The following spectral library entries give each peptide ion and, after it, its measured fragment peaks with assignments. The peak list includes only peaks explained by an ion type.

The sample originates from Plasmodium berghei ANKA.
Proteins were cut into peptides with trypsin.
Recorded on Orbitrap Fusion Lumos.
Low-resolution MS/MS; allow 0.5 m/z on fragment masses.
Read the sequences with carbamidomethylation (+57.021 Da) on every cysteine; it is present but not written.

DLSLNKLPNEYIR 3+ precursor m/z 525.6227
- (175.17, 7) = y1
- (201.18, 96) = a2
- (215.19, 8) = b4(2+)
- (226.17, 15) = y3(2+)
- (229.16, 13) = b2
- (298.11, 7) = b3-H2O
- (396.31, 14) = y6(2+)
- (411.16, 6) = b4-H2O
- (451.23, 9) = y3
- (516.87, 9) = y8(2+)
- (580.27, 7) = y4
- (674.05, 16) = y11(2+)
- (694.30, 10) = y5
- (791.29, 100) = y6
- (792.32, 41) = y6 13C
- (904.40, 28) = y7
- (905.39, 15) = y7 13C
- (1032.48, 7) = y8
- (1146.59, 7) = y9
Chance of being right: 0.99

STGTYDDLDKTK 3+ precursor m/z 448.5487
- (129.11, 63) = y1-H2O
- (136.13, 100) = Y immonium
- (147.10, 30) = y1
- (161.07, 42) = a2
- (189.11, 27) = b2 or y3(2+)
- (228.05, 16) = b3-H2O
- (248.12, 28) = y2
- (304.11, 16) = b6-H2O(2+)
- (347.07, 16) = b4
- (376.16, 34) = y3
- (491.19, 29) = y4
- (499.20, 19) = y8(2+)
- (604.29, 28) = y5
- (719.28, 27) = y6
- (720.32, 15) = y6 13C
- (834.31, 53) = y7
- (835.31, 31) = y7 13C
- (997.34, 32) = y8
- (998.41, 18) = y8 13C
Chance of being right: 0.99

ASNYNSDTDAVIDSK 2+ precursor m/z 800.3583
- (136.14, 57) = Y immonium
- (147.05, 60) = y1
- (216.12, 49) = y2-H2O
- (234.15, 90) = y2
- (273.12, 37) = b3
- (349.10, 83) = y3
- (436.09, 36) = b4
- (444.19, 36) = y4-H2O
- (462.14, 100) = y4
- (533.01, 38) = b5-NH3
- (561.18, 44) = y5
- (632.23, 38) = y6
- (747.39, 52) = y7
- (963.24, 37) = y9
- (1050.32, 48) = y10
- (1164.48, 49) = y11
- (1165.35, 44) = y11 13C
Chance of being right: 0.99

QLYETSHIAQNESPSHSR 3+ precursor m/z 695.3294
- (175.12, 19) = y1
- (214.11, 53) = a2
- (242.07, 24) = b2
- (262.14, 22) = y2
- (292.24, 24) = y5(2+)
- (513.33, 25) = b9-H2O(2+)
- (566.15, 20) = y5-NH3
- (583.17, 100) = y5
- (584.22, 35) = y5 13C
- (618.04, 23) = b5-NH3
- (635.16, 18) = b5
- (670.24, 68) = y6
- (671.27, 32) = y6 13C
- (681.71, 25) = y12(2+)
- (689.34, 27) = parent-H2O(3+)
- (799.20, 39) = y7
- (841.26, 24) = b7-H2O
- (913.23, 50) = y8
- (914.24, 29) = y8 13C
- (922.07, 39) = y16(2+)
- (1041.26, 36) = y9
- (1042.27, 19) = y9 13C
- (1112.27, 96) = y10
- (1113.35, 57) = y10 13C
- (1225.37, 36) = y11
- (1226.39, 20) = y11 13C
Chance of being right: 0.99

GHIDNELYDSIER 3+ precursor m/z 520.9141
- (136.06, 84) = Y immonium
- (167.09, 8) = a2
- (175.17, 28) = y1
- (195.10, 25) = b2
- (304.16, 14) = y2
- (308.07, 14) = b3
- (391.95, 8) = y6(2+)
- (417.14, 18) = y3
- (423.16, 14) = b4
- (504.17, 70) = y4
- (505.16, 20) = y4 13C
- (537.10, 27) = b5
- (619.21, 81) = y5
- (620.18, 30) = y5 13C
- (649.16, 12) = b6-NH3
- (666.20, 86) = b6
- (667.22, 32) = b6 13C
- (762.25, 13) = b7-NH3
- (779.27, 30) = b7
- (780.29, 11) = b7 13C
- (782.25, 100) = y6
- (783.22, 45) = y6 13C
- (895.32, 7) = y7
Chance of being right: 0.99

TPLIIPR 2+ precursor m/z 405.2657
- (157.11, 7) = y1-H2O
- (171.09, 33) = a2
- (175.10, 17) = y1
- (199.11, 28) = b2
- (254.07, 5) = y2-H2O
- (255.17, 28) = y2-NH3
- (272.15, 23) = y2
- (294.10, 7) = b3-H2O
- (312.14, 10) = b3
- (354.81, 25) = y6(2+)
- (385.21, 38) = y3
- (386.20, 6) = y3 13C
- (498.22, 100) = y4
- (499.22, 23) = y4 13C
- (611.33, 85) = y5
- (612.26, 20) = y5 13C
- (708.32, 13) = y6
- (709.36, 6) = y6 13C
Chance of being right: 0.99